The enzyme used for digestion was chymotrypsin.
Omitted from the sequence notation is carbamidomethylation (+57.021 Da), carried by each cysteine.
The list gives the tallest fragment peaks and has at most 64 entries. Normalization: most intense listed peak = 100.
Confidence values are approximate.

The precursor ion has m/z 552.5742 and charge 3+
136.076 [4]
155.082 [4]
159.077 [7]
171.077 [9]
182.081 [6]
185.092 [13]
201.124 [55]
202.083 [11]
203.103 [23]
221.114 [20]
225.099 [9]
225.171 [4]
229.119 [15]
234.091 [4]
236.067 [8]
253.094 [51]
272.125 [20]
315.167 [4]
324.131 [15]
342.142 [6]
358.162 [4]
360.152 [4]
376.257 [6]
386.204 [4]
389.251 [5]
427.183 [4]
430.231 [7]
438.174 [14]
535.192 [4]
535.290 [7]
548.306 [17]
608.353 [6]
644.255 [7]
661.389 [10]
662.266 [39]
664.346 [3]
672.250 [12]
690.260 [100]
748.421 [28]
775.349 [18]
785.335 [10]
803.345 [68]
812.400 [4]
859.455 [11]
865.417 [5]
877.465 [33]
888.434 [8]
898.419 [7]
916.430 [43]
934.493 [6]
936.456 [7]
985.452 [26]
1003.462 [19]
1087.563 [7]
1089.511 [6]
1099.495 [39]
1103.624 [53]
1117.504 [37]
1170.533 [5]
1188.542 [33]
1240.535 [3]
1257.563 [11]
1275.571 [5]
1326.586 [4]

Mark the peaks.
221.114 (y2 +TT), 253.094 (b2 +DH), 324.131 (b3 +A), 438.174 (b4 +N), 690.260 (b6 +DH), 803.345 (b7 +I), 916.430 (b8 +I), 1003.462 (b9 +S), 1117.504 (b10 +N), 1188.542 (b11 +A), 1275.571 (b12 +S), 203.103 (y2-18), 535.192 (b5-18), 672.250 (b6-18), 785.335 (b7-18), 898.419 (b8-18), 985.452 (b9-18), 1099.495 (b10-18), 1170.533 (b11-18), 1257.563 (b12-18), 225.099 (a2), 662.266 (a6), 775.349 (a7), 888.434 (a8), 1089.511 (a10), 159.077 (internal AS), 201.124 (internal IS), 202.083 (internal SN), 315.167 (internal ISN), 360.152 (internal SNAS), 386.204 (internal ISNA)

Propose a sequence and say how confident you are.
DHANDHIISNASCTT
Certainty: very high, 99%